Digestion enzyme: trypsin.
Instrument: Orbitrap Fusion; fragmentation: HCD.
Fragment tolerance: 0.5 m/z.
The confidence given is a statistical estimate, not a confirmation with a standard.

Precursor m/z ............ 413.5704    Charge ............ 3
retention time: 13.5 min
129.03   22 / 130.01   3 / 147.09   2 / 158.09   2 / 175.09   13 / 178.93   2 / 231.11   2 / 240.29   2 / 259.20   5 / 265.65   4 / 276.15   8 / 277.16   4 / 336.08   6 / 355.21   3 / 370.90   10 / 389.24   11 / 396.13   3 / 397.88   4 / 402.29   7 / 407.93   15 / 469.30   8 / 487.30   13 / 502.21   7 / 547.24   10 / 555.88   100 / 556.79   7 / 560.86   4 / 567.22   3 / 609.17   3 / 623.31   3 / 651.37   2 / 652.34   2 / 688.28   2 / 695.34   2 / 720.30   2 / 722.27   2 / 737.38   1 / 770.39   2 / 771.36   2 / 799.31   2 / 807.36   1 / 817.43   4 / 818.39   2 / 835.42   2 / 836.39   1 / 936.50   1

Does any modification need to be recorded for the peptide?
Modifications to report: none.

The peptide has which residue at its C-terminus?
That is arginine (R).

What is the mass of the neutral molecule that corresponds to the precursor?
1237.689 Da, the result of (m/z minus 1.00728) times 3.

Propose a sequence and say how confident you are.
KHREGELITR, 99%

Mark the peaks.
555.88,y9²⁺
407.93,parent-H2O³⁺
175.09,y1
487.30,y8²⁺
389.24,y3
370.90,y9³⁺
547.24,y9-NH3²⁺ or y9-H2O²⁺
276.15,y2
502.21,y4
259.20,y2-NH3
817.43,y7
688.28,y6
158.09,y1-NH3
818.39,y7 iso1
737.38,b6

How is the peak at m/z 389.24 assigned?
At m/z 389.24: y3, corresponding to the last 3 residues (ITR), charge 1+.

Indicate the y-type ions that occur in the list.
y1, y2, y3, y4, y6, y7, y8 and y9.

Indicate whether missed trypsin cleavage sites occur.
Total missed: 2 (after K1 and R3).

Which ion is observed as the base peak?
m/z 555.88 is labelled y9²⁺, which refers to the last 9 residues (HREGELITR), charge 2+.